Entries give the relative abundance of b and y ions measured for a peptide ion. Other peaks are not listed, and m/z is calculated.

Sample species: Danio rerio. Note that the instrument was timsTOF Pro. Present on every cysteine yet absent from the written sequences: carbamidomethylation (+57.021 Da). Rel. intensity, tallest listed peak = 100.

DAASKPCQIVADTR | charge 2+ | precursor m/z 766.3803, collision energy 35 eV
258.108 16 b3
276.167 37 y2
345.140 48 b4
391.194 26 y3
462.231 44 y4
473.235 31 b5
561.299 50 y5
570.288 7 b6
674.383 26 y6
730.319 22 b7
802.442 26 y7
962.472 65 y8
971.461 7 b9
1059.525 100 y9
1070.530 31 b10
1141.567 21 b11
1187.620 5 y10
1256.594 17 b12
1274.652 23 y11

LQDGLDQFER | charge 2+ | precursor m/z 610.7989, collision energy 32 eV
242.150 42 b2
304.162 49 y2
357.177 65 b3
414.198 58 b4
451.230 74 y3
579.289 91 y4
642.309 26 b6
694.315 69 y5
807.400 26 y6
864.421 50 y7
979.448 100 y8
1107.506 32 y9

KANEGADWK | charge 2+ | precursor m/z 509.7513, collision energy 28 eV
314.182 17 b3
333.192 37 y2
443.225 22 b4
448.219 56 y3
500.246 12 b5
519.256 34 y4
571.283 22 b6
576.278 40 y5
686.310 100 b7
705.320 15 y6
819.363 28 y7
872.390 12 b8
890.400 21 y8

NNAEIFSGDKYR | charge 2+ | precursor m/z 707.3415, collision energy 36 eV
229.093 24 b2
300.130 58 b3
338.182 21 y2
429.173 100 b4
466.277 35 y3
542.257 18 b5
581.304 3 y4
638.326 25 y5
689.325 16 b6
725.358 65 y6
776.357 3 b7
872.426 49 y7
985.510 29 y8
1114.553 13 y9
1185.590 9 y10

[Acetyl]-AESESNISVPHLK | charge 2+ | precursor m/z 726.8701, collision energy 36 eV
243.098 12 b2
260.197 6 y2
330.130 10 b3
397.256 15 y3
459.172 17 b4
494.309 100 y4
546.204 10 b5
593.377 13 y5
660.247 7 b6
680.409 44 y6
773.331 7 b7
793.493 24 y7
860.363 6 b8
907.536 10 y8
959.432 6 b9
994.568 6 y9
1123.611 6 y10
1193.543 6 b11
1210.643 5 y11
1306.627 6 b12
1339.685 7 y12

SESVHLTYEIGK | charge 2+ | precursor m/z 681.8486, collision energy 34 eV
204.134 44 y2
304.114 57 b3
317.218 42 y3
446.261 74 y4
540.241 30 b5
609.324 52 y5
653.325 40 b6
710.372 100 y6
754.373 60 b7
823.456 50 y7
917.436 27 b8
960.515 11 y8
1046.479 11 b9
1159.563 31 b10

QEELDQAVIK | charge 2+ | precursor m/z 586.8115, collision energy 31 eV
258.108 28 b2
260.197 28 y2
359.265 12 y3
387.151 14 b3
430.302 42 y4
558.361 74 y5
615.262 23 b5
673.388 100 y6
743.321 14 b6
786.472 28 y7
814.358 20 b7
913.426 12 b8
915.515 28 y8
1026.510 8 b9
1044.557 12 y9

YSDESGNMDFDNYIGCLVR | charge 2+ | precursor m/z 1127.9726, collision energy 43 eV
274.187 25 y2
387.271 21 y3
495.172 65 b4
547.302 17 y4
582.204 17 b5
604.324 100 y5
639.226 77 b6
717.408 73 y6
753.269 31 b7
880.471 19 y7
884.309 88 b8
994.514 50 y8
999.336 98 b9
1109.541 75 y9
1146.404 54 b10
1256.609 17 y10
1371.636 35 y11
1375.474 60 b12
1651.622 17 b14

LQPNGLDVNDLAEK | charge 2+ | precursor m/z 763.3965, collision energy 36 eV
242.150 65 b2
460.277 65 y4
510.267 22 b5
575.304 100 y5
623.351 22 b6
689.346 65 y6
738.378 95 b7
788.415 60 y7
837.446 32 b8
903.442 52 y8
1016.526 48 y9
1073.547 22 y10
1187.590 55 y11
1284.643 45 y12

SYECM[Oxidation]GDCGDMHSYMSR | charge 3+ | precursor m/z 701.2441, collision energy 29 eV
251.103 94 b2
262.151 53 y2
380.145 81 b3
390.677 79 y6^2+
393.191 28 y3
456.197 47 y7^2+
513.710 66 y8^2+
540.176 63 b4
542.221 27 y9^2+
556.255 39 y4
622.236 47 y10^2+
643.287 26 y5
679.750 56 y11^2+
687.211 45 b5
708.260 100 y12^2+
744.233 24 b6
780.346 46 y6
781.778 47 y13^2+
861.794 71 y14^2+
926.315 40 y15^2+
1007.846 34 y16^2+

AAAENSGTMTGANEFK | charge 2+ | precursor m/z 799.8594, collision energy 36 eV
294.181 25 y2
343.161 42 b4
423.224 30 y3
457.204 31 b5
537.267 93 y4
544.236 43 b6
601.258 42 b7
608.304 11 y5
665.325 100 y6
702.305 23 b8
766.373 86 y7
833.346 33 b9
897.413 27 y8
934.393 24 b10
998.461 34 y9
1055.483 28 y10
1142.515 29 y11
1256.558 12 y12

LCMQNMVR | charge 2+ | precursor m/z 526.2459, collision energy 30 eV
274.122 40 b2
274.187 27 y2
405.162 17 b3
405.228 17 y3
519.271 47 y4
647.329 52 y5
778.304 4 b6
778.370 100 y6
938.401 28 y7

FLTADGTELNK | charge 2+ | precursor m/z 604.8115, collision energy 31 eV
261.156 18 y2
261.160 100 b2
374.240 18 y3
503.282 41 y4
605.293 84 b6
661.352 75 y6
776.378 82 y7
835.383 15 b8
847.416 36 y8
948.463 33 y9
948.467 82 b9

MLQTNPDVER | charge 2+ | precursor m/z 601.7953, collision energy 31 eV
245.132 10 b2
304.162 13 y2
373.190 13 b3
403.230 14 y3
474.238 28 b4
518.257 8 y4
588.281 3 b5
615.310 100 y5
729.353 12 y6
800.361 11 b7
830.400 31 y7
958.459 7 y8
1071.543 30 y9